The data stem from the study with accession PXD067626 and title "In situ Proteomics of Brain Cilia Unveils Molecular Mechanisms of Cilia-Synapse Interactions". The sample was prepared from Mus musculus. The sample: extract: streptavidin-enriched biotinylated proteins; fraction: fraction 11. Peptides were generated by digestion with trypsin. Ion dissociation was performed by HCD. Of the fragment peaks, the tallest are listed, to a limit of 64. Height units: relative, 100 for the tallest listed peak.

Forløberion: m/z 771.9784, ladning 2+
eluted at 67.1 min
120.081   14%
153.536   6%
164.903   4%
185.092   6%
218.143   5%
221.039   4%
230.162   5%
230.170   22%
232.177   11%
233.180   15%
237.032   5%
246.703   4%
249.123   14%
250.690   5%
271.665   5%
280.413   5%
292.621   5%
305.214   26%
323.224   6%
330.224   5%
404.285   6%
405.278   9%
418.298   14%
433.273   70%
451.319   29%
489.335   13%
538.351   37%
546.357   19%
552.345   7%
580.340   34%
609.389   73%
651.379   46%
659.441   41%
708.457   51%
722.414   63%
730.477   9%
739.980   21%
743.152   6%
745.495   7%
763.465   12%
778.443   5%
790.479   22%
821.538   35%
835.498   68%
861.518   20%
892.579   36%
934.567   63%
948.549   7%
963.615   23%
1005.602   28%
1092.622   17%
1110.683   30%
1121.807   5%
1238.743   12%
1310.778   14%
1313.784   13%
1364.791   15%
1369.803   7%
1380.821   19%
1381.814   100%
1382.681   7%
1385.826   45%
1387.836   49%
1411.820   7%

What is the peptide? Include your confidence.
{"[TMTpro]-QFAALVASK[TMTpro]": "99%"}

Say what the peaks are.
609.389 y3; 433.273 b1; 835.498 b5; 934.567 b6; 722.414 b4; 708.457 y4; 651.379 b3; 538.351 y2; 892.579 y6; 821.538 y5; 580.340 b2; 1110.683 y8; 451.319 y1; 1005.602 b7; 305.214 whole tag; 963.615 y7; 120.081 imm(F); 763.465 p-NH3^2; 405.278 a1; 552.345 a2

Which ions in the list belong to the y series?
y1, y2, y3, y4, y5, y6, y7 and y8.

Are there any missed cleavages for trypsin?
None were missed.

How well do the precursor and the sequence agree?
Computed m/z 771.9786, giving -0.3 ppm error.

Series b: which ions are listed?
b1, b2, b3, b4, b5, b6 and b7.